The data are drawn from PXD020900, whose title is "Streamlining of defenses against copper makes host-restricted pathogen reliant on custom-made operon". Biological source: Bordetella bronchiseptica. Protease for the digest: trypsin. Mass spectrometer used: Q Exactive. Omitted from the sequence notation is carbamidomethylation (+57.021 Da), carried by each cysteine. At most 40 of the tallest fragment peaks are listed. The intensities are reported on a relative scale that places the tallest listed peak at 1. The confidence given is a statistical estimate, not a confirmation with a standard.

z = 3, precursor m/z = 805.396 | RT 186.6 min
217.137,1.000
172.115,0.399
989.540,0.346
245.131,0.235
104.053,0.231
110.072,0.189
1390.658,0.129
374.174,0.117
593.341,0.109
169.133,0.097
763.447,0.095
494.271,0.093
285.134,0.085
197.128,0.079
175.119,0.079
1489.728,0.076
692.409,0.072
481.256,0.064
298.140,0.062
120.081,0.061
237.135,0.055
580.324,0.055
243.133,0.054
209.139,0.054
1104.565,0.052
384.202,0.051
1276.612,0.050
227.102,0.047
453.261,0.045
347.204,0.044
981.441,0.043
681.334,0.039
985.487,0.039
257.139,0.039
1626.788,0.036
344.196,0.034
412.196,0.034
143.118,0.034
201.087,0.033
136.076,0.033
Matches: {"MIEAPVFHVNGDDPEAVVFATR": 0.99}
Formula: C108H164N28O33S; Theoretical neutral mass: 2413.1736 Da; Protein's organism: Bordetella bronchiseptica
Assigned peaks:
217.137,1.000 <a2>
172.115,0.399 <?>
989.540,0.346 <y9>
245.131,0.235 <b2>
104.053,0.231 <imm M>
110.072,0.189 <imm H>
1390.658,0.129 <y13>
374.174,0.117 <b3>
593.341,0.109 <y5>
169.133,0.097 <int PV-CO>
763.447,0.095 <y7>
494.271,0.093 <y4>
285.134,0.085 <int FH>
197.128,0.079 <int PV>
175.119,0.079 <y1>
1489.728,0.076 <y14>
692.409,0.072 <y6>
481.256,0.064 <int PVFH>
298.140,0.062 <int EAP>
120.081,0.061 <imm F>
237.135,0.055 <int HV>
580.324,0.055 <int PVFHV>
243.133,0.054 <int IE>
209.139,0.054 <int HV-CO>
1104.565,0.052 <y10>
384.202,0.051 <int VFH>
1276.612,0.050 <y12>
227.102,0.047 <int PE>
453.261,0.045 <?>
347.204,0.044 <y3>
981.441,0.043 <?>
681.334,0.039 <?>
985.487,0.039 <y18++>
257.139,0.039 <int FH-CO>
1626.788,0.036 <y15>
344.196,0.034 <int PVF>
412.196,0.034 <?>
143.118,0.034 <?>
201.087,0.033 <int EA>
136.076,0.033 <?>